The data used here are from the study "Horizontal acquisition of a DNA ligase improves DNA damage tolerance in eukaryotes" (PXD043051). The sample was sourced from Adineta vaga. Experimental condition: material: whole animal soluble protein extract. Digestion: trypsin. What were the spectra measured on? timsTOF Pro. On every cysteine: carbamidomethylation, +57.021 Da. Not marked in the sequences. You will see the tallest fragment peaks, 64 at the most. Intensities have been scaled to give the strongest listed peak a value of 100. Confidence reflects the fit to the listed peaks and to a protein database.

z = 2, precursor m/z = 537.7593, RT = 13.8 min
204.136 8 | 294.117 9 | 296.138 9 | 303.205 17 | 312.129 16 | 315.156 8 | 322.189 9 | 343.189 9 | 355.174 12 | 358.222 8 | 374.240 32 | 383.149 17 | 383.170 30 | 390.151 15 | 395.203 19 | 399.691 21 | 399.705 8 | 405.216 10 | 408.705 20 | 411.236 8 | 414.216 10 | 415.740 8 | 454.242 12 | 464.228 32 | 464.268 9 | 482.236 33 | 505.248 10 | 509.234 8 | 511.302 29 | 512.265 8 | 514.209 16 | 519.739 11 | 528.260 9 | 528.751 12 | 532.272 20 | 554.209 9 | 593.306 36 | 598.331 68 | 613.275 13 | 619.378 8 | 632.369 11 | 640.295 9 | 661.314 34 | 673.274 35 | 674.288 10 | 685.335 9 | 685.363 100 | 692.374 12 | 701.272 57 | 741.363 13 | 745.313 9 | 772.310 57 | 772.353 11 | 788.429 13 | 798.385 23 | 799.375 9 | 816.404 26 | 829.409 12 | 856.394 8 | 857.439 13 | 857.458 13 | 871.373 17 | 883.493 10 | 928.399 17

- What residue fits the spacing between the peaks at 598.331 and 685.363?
  Gap 87.032: serine (S), residue mass 87.032.

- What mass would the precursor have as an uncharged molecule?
  The value is 1073.504 Da, the product of (m/z − 1.00728) and 2.

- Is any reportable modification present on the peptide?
  Yes, list cyclisation to pyroglutamate on the N-terminus.

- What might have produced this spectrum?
  1. [Glu->pyro-Glu]-EFMSSHAVGK [probable]

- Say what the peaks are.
  204.136 (y2), 303.205 (y3), 374.240 (y4), 511.302 (y5), 598.331 (y6), 685.363 (y7), 343.189 (y7^2), 816.404 (y8), 408.705 (y8^2), 482.236 (y9^2), 390.151 (b3), 701.272 (b6), 772.310 (b7), 871.373 (b8), 928.399 (b9), 798.385 (y8-18), 799.375 (y8-17), 399.705 (y8-18^2), 673.274 (a6), 528.751 (prec-18^2), 296.138 (int. SHA), 312.129 (int. SSH), 383.170 (int. SSHA), 395.203 (int. SHAV)

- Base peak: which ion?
  The peak at m/z 685.363 is assigned to y7, which represents the last 7 residues (SSHAVGK), charge 1+.